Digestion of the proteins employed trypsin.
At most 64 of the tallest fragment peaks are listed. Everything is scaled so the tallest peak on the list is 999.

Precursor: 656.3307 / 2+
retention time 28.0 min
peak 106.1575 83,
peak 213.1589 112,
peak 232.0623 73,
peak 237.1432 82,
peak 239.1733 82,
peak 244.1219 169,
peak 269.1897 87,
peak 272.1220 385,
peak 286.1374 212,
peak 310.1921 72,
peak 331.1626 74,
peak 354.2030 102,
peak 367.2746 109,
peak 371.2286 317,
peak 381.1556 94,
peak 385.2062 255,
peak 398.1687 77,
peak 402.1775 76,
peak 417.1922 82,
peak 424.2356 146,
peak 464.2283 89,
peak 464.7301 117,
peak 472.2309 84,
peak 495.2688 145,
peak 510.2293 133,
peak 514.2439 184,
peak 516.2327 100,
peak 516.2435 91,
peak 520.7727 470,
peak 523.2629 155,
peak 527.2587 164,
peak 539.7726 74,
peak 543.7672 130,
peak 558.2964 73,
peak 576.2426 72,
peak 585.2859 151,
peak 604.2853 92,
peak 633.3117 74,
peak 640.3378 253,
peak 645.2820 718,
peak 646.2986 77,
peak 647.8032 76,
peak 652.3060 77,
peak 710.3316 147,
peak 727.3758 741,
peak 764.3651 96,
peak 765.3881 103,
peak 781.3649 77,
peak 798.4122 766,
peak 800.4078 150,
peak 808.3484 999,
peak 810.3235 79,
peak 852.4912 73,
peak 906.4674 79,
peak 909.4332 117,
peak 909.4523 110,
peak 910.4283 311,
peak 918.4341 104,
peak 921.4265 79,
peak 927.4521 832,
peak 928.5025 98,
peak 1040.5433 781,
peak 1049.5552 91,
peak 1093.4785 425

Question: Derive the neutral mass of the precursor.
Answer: Using (m/z − 1.00728) × 2, the mass is 1310.647 Da.

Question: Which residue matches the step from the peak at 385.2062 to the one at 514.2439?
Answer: A difference of 129.0377 is observed; it matches glutamate (E), residue mass 129.0426.

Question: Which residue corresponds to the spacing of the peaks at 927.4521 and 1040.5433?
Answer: The match is leucine or isoleucine (L/I): gap 113.0912, residue mass 113.0841.

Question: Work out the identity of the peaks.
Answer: 927.4521 y8, 1040.5433 y9, 798.4122 y7, 727.3758 y6, 520.7727 y9^2, 272.1220 b3, 910.4283 y8-NH3, 385.2062 b4, 640.3378 y5, 514.2439 b5, 527.2587 y4, 585.2859 b6, 510.2293 y4-NH3, 909.4332 y8-H2O, 213.1589 int(VI), 464.2283 y8^2

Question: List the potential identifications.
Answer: DGVIEASINHEK
Match confidence: very strong
Runners-up: none

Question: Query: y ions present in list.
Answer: y4, y5, y6, y7, y8 and y9.

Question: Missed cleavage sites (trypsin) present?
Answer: No missed cleavages.

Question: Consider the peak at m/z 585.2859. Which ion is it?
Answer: Identity of m/z 585.2859: b6 - the first 6 residues (DGVIEA), charge 1+.